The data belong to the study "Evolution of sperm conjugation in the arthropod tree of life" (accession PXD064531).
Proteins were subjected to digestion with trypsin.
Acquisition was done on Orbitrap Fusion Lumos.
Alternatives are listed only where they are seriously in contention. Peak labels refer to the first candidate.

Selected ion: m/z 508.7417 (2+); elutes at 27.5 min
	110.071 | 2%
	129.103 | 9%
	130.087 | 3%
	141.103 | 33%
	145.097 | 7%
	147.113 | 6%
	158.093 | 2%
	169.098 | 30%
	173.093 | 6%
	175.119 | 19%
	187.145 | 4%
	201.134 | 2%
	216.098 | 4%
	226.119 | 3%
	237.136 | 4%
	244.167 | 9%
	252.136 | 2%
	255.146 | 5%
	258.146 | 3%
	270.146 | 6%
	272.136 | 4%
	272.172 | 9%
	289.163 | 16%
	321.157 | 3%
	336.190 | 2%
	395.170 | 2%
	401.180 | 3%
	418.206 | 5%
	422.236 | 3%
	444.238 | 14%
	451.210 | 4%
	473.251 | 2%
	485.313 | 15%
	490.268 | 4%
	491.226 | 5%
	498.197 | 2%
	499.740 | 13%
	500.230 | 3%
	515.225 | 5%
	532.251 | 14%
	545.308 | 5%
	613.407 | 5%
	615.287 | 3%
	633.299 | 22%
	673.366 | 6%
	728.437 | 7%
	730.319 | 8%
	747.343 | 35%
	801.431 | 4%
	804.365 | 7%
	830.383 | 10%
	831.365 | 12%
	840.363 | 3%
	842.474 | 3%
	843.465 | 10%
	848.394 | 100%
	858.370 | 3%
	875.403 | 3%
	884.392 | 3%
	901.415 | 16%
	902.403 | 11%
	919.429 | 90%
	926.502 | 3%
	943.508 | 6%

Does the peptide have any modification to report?
No modifications to list.

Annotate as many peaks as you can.
175.119 (y1+ +R), 289.163 (y2+ +N), 418.206 (y3+ +E), 532.251 (y4+ +N), 633.299 (y5+ +T), 747.343 (y6+ +N), 848.394 (y7+ +T), 919.429 (y8+ +A), 169.098 (b2+ +PA), 270.146 (b3+ +T), 158.093 (y1-NH3+), 272.136 (y2-NH3+), 401.180 (y3-NH3+), 515.225 (y4-NH3+), 615.287 (y5-H2O+), 730.319 (y6-NH3+), 830.383 (y7-H2O+), 831.365 (y7-NH3+), 901.415 (y8-H2O+), 902.403 (y8-NH3+), 451.210 (y8-H2O++), 252.136 (b3-H2O+), 141.103 (a2+), 499.740 (precursor-H2O++), 500.230 (precursor-NH3++), 145.097 (internal AT-CO), 173.093 (internal AT), 216.098 (internal TN)

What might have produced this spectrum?
PATNTNENR
How sure: 99%
Other contenders: nothing close

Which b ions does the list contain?
b2 and b3.

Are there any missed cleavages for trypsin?
Missed sites: 0.